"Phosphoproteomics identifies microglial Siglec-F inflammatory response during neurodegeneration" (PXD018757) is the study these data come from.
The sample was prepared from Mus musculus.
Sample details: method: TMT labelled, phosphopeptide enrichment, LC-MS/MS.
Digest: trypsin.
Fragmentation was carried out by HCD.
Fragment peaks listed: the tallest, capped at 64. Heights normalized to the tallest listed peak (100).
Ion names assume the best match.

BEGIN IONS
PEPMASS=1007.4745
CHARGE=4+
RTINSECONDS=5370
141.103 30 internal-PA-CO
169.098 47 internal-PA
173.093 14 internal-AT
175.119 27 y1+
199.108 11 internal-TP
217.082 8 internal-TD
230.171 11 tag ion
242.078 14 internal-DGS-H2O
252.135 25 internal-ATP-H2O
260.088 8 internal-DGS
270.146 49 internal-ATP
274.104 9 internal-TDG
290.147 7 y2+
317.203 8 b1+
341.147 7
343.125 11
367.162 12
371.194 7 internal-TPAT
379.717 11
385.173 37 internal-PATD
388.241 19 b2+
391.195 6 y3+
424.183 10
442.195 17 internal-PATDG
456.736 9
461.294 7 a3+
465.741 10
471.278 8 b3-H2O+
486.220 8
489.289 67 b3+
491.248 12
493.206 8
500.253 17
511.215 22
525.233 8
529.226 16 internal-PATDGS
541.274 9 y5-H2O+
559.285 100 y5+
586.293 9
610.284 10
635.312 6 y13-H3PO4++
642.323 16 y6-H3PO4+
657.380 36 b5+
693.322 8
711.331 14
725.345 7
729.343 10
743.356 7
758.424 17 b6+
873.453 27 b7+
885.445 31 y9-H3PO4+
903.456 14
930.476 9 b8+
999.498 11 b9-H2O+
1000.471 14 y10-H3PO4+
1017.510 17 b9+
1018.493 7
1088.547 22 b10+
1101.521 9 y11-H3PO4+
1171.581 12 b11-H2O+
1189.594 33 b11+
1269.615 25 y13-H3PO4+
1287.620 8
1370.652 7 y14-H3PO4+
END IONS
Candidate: [TMT6plex]-SATPATDGSATPATDGSVTPATDGSITPATDGSVT[Phospho]PATDR [0.95]
Formula: C159[13C]4H266N44[15N]O71P | Calculated monoisotopic mass: 4025.8429 Da | Backbone bonds with an ion: 14 of 39